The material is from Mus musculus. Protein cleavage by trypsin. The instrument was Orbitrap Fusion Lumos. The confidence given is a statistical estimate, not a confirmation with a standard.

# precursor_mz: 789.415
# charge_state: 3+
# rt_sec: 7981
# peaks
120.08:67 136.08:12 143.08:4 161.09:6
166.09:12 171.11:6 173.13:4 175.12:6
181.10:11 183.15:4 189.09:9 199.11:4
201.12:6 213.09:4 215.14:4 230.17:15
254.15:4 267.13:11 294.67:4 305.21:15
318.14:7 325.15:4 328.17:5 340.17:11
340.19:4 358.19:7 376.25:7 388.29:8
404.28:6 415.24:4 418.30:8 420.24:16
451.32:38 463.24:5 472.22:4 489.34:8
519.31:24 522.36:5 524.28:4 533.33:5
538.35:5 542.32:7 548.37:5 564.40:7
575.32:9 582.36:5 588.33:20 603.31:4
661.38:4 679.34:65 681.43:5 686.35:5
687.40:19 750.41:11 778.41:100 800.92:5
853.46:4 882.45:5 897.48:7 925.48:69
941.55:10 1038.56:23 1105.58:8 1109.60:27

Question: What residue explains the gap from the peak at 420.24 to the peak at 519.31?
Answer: Delta = 99.07; match: valine (V) (residue mass 99.07).

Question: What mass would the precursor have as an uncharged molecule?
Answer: 2365.223 Da, which is the difference m/z − 1.00728 multiplied by 3.

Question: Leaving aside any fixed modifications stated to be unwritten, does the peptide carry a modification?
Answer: Modified: yes (a TMTpro tag on the N-terminus and carbamidomethylation on C3).

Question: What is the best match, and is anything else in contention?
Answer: (+304.21)-DVC(+57.02)VFLAPTFSGLTSISTF
Estimated probability: 0.99

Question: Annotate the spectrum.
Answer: 120.08 = F immonium, 161.09 = internal-TS-CO, 166.09 = y1, 171.11 = internal-GL, 173.13 = internal-SI-CO, 181.10 = internal-PT-H2O, 189.09 = internal-TS, 199.11 = internal-PT, 201.12 = internal-SI, 215.14 = internal-LT, 267.13 = y2, 305.21 = intact tag, 420.24 = b1, 519.31 = b2, 603.31 = internal-PTFSGL, 679.34 = b3, 750.41 = a4, 778.41 = b4, 897.48 = a5, 925.48 = b5, 1038.56 = b6, 1109.60 = b7

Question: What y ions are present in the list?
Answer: y1 and y2.

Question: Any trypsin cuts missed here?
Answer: Count: 0.